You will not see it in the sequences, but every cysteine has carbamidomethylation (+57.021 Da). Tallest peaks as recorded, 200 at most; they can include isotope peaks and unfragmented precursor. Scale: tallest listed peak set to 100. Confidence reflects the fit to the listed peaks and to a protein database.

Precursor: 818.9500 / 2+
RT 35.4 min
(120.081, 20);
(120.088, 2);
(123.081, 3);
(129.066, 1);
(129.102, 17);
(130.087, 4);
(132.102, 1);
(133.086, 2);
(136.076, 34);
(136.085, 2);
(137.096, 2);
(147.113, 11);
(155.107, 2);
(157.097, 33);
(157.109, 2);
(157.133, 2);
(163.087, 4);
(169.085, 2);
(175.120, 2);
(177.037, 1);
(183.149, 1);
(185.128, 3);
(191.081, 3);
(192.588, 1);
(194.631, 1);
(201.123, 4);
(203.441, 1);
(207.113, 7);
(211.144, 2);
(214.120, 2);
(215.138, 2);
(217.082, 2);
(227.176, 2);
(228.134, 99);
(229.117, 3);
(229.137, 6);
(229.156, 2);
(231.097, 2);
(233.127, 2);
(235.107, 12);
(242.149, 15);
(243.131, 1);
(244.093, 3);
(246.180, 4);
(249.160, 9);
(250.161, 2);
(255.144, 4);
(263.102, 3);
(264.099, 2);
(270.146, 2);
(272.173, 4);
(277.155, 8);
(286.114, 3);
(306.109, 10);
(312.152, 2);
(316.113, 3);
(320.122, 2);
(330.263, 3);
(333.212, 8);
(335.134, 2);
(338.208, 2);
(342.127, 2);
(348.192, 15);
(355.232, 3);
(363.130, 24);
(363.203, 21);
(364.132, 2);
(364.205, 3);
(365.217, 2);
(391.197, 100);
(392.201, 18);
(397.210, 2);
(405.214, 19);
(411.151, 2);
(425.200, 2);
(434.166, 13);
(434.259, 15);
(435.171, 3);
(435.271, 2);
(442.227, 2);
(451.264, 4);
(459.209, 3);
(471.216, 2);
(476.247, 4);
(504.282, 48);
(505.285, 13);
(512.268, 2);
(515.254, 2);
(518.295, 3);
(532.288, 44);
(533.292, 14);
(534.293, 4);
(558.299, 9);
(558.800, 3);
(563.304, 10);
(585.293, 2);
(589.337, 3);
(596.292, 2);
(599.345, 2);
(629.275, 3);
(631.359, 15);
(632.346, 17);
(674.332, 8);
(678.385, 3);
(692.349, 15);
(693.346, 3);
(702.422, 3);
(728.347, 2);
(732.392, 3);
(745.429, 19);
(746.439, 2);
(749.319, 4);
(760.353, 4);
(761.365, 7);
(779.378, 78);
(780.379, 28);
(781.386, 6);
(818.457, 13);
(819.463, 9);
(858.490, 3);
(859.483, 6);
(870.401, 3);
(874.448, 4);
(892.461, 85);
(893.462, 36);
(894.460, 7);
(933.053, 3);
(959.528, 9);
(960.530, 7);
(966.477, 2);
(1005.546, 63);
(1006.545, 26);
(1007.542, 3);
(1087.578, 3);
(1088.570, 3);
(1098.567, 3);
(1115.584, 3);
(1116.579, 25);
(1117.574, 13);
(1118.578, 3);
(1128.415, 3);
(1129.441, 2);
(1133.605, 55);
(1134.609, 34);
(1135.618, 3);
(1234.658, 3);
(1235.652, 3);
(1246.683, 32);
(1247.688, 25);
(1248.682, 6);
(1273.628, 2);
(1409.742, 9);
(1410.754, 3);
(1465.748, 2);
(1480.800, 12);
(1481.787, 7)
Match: (carb)-LAYLQILSEETSVK
Probability: 0.90
Could also be: n/a
Chemical formula: C73H121N17O25
Monoisotopic mass: 1635.8720 Da
Protein match: Interferon-induced, double-stranded RNA-activated protein kinase (EIF2AK2, P19525)
Protein positions: 160-173
Measured neutral mass: 1635.885 Da
Order taken from the database: none
Fragment annotation:
129.102 → a(1)
130.087 → y(1)-NH3
136.076 → immonium Y
147.113 → y(1)
157.097 → b(1)
201.123 → internal-LS
207.113 → internal-AY-CO
217.082 → internal-SE
227.176 → internal-IL
228.134 → b(2)
229.137 → b(2) isotope
229.156 → y(2)-NH3
231.097 → internal-ET
235.107 → internal-AY
242.149 → internal-LQ
246.180 → y(2)
249.160 → internal-YL-CO
250.161 → internal-YL-CO isotope
277.155 → internal-YL
333.212 → y(3)
348.192 → internal-AYL
355.232 → internal-LQI
363.203 → a(3)
364.205 → a(3) isotope
391.197 → b(3)
392.201 → b(3) isotope
405.214 → internal-YLQ
434.259 → y(4)
459.209 → internal-LSEE
476.247 → internal-AYLQ
504.282 → b(4)
505.285 → b(4) isotope
518.295 → internal-YLQI
558.299 → y(10)-H2O^2+
558.800 → y(10)-H2O^2+ isotope
563.304 → y(5)
632.346 → b(5)
674.332 → y(6)-H2O
692.349 → y(6)
693.346 → y(6) isotope
732.392 → y(13)-NH3^2+
745.429 → b(6)
746.439 → b(6) isotope
761.365 → y(7)-H2O
779.378 → y(7)
780.379 → y(7) isotope
781.386 → y(7) 2nd isotope
874.448 → y(8)-H2O
892.461 → y(8)
893.462 → y(8) isotope
894.460 → y(8) 2nd isotope
1005.546 → y(9)
1006.545 → y(9) isotope
1007.542 → y(9) 2nd isotope
1115.584 → y(10)-H2O
1116.579 → y(10)-NH3
1117.574 → y(10)-NH3 isotope
1118.578 → y(10)-NH3 2nd isotope
1133.605 → y(10)
1134.609 → y(10) isotope
1135.618 → y(10) 2nd isotope
1246.683 → y(11)
1247.688 → y(11) isotope
1248.682 → y(11) 2nd isotope
1409.742 → y(12)
1410.754 → y(12) isotope
1480.800 → y(13)

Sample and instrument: Sample: Homo sapiens. Proteins were subjected to digestion with trypsin. Which fragmentation method? HCD.